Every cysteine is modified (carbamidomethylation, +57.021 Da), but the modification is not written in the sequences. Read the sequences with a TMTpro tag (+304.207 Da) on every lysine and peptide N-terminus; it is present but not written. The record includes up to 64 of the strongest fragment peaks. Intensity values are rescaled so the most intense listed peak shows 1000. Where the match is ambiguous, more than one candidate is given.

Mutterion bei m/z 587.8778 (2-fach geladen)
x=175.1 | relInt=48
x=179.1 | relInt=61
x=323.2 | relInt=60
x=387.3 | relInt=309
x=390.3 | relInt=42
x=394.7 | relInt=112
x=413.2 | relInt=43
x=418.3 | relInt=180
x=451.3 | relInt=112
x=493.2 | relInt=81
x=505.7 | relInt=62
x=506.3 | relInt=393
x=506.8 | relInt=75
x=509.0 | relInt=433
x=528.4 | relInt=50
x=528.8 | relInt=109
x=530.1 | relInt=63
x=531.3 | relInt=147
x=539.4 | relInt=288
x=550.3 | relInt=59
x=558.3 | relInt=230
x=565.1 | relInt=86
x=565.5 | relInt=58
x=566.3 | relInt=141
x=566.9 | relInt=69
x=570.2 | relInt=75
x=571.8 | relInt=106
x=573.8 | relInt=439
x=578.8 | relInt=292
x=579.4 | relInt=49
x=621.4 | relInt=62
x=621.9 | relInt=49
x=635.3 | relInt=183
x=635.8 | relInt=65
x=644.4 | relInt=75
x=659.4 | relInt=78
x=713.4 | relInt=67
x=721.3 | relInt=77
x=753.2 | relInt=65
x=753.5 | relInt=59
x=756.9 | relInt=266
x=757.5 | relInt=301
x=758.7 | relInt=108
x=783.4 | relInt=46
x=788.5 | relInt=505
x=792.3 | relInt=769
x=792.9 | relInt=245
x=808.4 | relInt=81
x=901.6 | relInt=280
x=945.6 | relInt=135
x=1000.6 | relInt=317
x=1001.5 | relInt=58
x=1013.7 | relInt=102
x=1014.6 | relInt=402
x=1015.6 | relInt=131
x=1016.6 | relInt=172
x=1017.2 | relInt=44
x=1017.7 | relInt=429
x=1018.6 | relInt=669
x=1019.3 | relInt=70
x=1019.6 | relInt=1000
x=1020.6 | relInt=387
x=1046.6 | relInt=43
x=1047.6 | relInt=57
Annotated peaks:
- y1 +R, 175.1
- y3 +LV, 387.3
- y5 +QE, 644.4
- y6 +I, 757.5
- b1 +L, 418.3
- b2 +I, 531.3
- b3 +Q, 659.4
- b4 +E, 788.5
- b5 +L, 901.6
- b6 +V, 1000.6
- a1, 390.3
- prec-18^2+, 578.8
- b6 isotope, 1001.5
Peptide: LIQELVR (99%)
Theoretical neutral mass: 1173.7406 Da
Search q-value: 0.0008
Precursor neutral mass: 1173.741 Da

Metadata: The biological source of the sample is Streptomyces formicae. Sample details: material: whole-cell biomass; medium: SFM agar; time: 5 days growth. Peptides were produced with trypsin as the protease. Mass spectrometer Orbitrap Eclipse, fragmentation CID. Fragment tolerance: 0.5 m/z.